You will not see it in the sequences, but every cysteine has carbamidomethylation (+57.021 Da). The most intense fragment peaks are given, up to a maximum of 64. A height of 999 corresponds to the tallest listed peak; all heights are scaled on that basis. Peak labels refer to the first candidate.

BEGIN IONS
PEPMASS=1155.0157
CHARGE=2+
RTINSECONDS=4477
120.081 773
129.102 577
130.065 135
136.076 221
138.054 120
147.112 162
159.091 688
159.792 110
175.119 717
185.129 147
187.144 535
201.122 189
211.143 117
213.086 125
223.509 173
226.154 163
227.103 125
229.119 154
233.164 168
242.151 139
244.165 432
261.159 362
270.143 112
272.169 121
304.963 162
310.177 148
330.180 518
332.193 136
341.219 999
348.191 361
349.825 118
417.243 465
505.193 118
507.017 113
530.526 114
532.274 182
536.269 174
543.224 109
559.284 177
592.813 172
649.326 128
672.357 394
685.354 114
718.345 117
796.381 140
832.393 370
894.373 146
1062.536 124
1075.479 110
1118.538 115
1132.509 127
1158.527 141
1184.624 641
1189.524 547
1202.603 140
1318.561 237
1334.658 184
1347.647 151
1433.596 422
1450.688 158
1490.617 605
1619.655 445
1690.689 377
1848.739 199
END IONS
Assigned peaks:
120.081: Imm-F
159.091: Imm-W
175.119: y1
201.122: internal LS
229.119: internal DL
233.164: a2
261.159: b2
330.180: b3-H2O
348.191: b3
417.243: y3
532.274: y4
718.345: y5
832.393: y6
1075.479: y8
1132.509: y9
1189.524: y10
1318.561: y11
1433.596: y12
1490.617: y13
1619.655: y14
1690.689: y15
1848.739: y17
Candidates, best first: {"FLSLSAAEGN(+0.98)EGGQDNWDLER": "98%"}
PTMs: deamidation on N10; Monoisotopic mass: 2308.0244 Da; Precursor mass error: -3.3 ppm; From protein: Lysine-specific demethylase 3A (Kdm3a, Q6PCM1); Location: 17-37; Taxon: Mus musculus; Observed mass: 2308.017 Da; Order taken from the database: F1-L2, S5-A6, Q14-D15, L19-E20

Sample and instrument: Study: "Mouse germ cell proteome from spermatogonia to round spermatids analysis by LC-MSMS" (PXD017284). The analysed material came from Mus musculus. Sample conditions: material: male germ cells; time: round spermatids; fraction: fraction 1. Protease for the digest: trypsin. The spectra come from Q Exactive HF, and fragmentation was by HCD.